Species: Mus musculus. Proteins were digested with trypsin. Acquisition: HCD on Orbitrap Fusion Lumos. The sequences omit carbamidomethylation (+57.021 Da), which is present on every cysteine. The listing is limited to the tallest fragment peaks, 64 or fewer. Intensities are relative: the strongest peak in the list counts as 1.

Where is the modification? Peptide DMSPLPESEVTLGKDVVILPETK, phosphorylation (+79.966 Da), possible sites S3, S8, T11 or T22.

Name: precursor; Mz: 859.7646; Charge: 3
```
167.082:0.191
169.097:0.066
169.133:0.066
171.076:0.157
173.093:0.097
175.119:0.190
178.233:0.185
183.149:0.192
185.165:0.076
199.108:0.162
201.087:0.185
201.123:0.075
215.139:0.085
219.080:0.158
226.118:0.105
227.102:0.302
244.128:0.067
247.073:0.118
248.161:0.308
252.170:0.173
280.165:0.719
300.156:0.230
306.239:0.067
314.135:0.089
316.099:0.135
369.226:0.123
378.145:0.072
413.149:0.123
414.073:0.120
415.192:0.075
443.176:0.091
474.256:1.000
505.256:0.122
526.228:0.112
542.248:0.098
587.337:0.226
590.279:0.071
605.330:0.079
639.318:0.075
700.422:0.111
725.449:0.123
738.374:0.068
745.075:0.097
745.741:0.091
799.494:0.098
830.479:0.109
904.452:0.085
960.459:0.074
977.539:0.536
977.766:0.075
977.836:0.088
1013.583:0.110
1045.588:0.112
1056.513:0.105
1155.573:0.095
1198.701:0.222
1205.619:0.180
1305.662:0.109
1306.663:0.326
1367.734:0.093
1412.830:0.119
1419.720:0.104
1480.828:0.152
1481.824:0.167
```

A fit to b3 at 414.073 and y18^2 at 977.539 is obtained with S3 and not with S8. ion(s): b3 at 414.073, y18^2 at 977.539 and y13 at 1412.830 | fits: S3 | does not fit: T11. On the basis of y2 at 248.161, y4 at 474.256 and y18^2 at 977.539, the site that fits is S3, not T22. The site turns out to be S3: DMS(+79.97)PLPESEVTLGKDVVILPETK.

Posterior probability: 99%
What each peak is:
- y4, 474.26
- y18^2, 977.54
- y2, 248.16
- y5, 587.34
- y11, 1198.70
- a2, 219.08
- b3-98, 316.10
- b4-98, 413.15
- b3, 414.07
- y13, 1412.83
- b2, 247.07
- b5-98, 526.23
- y6, 700.42
- y9, 1013.58
- int. PESEV, 542.25
- y7, 799.49
- int. PESE, 443.18
- int. PES, 314.14